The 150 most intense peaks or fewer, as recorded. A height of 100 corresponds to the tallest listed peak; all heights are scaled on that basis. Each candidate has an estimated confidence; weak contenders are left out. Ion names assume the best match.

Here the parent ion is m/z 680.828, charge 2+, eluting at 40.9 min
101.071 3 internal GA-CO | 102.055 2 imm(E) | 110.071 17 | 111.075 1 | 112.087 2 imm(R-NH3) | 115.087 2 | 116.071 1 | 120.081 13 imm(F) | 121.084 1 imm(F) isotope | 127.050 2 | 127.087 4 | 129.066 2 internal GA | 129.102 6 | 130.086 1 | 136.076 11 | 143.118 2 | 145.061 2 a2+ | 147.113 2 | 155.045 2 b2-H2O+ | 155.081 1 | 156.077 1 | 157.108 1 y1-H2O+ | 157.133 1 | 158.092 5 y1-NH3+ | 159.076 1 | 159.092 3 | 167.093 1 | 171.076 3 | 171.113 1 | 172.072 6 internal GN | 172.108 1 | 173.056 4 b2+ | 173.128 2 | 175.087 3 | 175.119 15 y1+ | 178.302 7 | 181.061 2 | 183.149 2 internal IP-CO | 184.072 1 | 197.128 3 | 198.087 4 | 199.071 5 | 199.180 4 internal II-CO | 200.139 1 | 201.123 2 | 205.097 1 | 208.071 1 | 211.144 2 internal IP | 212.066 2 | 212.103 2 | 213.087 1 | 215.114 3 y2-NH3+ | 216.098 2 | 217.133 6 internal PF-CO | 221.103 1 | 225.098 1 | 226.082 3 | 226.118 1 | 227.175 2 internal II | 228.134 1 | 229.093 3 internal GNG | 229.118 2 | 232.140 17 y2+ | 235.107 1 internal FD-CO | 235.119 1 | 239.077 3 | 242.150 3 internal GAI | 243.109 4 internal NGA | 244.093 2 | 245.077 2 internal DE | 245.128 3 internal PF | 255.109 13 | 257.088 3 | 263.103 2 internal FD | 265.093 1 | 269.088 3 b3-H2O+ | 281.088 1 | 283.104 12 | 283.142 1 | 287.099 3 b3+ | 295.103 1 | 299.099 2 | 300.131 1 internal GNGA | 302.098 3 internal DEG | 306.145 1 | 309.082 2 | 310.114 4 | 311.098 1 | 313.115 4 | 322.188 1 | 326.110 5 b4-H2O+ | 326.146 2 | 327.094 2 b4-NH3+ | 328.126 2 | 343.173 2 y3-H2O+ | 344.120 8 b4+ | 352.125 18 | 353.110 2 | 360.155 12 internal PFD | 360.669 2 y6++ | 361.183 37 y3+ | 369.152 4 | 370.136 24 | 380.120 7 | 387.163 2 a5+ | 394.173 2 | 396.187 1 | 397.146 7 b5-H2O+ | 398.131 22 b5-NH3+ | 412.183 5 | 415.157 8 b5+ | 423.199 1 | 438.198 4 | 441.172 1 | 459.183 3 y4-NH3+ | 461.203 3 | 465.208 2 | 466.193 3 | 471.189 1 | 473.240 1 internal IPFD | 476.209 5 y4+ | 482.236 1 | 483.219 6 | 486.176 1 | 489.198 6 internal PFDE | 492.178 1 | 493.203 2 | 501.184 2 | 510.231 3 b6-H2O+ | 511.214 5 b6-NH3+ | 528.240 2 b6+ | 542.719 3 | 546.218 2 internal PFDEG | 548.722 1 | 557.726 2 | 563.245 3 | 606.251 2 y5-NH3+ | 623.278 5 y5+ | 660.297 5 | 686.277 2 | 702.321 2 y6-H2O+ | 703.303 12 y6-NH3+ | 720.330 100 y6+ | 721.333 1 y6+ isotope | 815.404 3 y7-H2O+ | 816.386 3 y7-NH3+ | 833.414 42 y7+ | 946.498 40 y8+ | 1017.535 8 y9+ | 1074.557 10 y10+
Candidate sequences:
* DGNGAIIPFDEGR [almost certain, 99%]
PTMs: none; Molecular formula: C58H89N17O21; Share of listed intensity explained: 63%; Cleavages seen: 11 of 12; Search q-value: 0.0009; Measured neutral mass: 1359.641 Da

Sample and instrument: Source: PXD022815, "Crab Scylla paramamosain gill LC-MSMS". Sample source (organism): Scylla paramamosain. The peptides come from proteins digested with trypsin. Run on Orbitrap Fusion Lumos, fragmented with HCD.